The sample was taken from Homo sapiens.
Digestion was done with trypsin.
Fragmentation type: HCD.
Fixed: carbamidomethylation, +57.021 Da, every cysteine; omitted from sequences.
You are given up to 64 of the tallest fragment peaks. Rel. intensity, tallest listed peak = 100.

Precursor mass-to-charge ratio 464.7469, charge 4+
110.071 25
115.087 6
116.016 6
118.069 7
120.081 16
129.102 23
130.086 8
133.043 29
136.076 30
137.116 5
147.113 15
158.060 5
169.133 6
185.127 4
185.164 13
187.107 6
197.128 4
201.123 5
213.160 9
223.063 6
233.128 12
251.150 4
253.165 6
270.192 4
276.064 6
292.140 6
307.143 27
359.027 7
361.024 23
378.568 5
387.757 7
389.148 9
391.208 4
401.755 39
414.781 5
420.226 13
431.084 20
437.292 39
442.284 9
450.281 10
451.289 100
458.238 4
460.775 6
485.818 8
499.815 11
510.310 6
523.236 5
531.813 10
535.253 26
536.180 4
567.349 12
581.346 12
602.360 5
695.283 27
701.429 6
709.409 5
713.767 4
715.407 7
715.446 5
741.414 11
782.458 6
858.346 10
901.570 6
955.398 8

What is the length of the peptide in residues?
Residues: 15.

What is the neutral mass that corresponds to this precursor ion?
It comes to 1854.958 Da, via (m/z − 1.00728) × 4.

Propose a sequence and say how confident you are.
  IRLKPGHVPYCDLCK, probability 99%

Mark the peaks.
- 110.071: immonium H
- 129.102: y1-H2O
- 130.086: y1-NH3
- 133.043: immonium C(cam)
- 136.076: immonium Y
- 147.113: y1
- 169.133: int. VP-CO
- 197.128: int. VP
- 253.165: b2-NH3
- 270.192: b2
- 276.064: int. CD
- 292.140: int. PGH
- 307.143: y2
- 389.148: int. CDL
- 391.208: int. PGHV
- 401.755: b7^2
- 420.226: y3
- 442.284: b8-H2O^2
- 451.289: b8^2
- 499.815: b9^2
- 535.253: y4
- 536.180: int. PYCD
- 581.346: b10^2
- 695.283: y5
- 858.346: y6
- 901.570: b8
- 955.398: y7

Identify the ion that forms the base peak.
Peak m/z 451.289 -> b8^2: the first 8 residues (IRLKPGHV), charge 2+.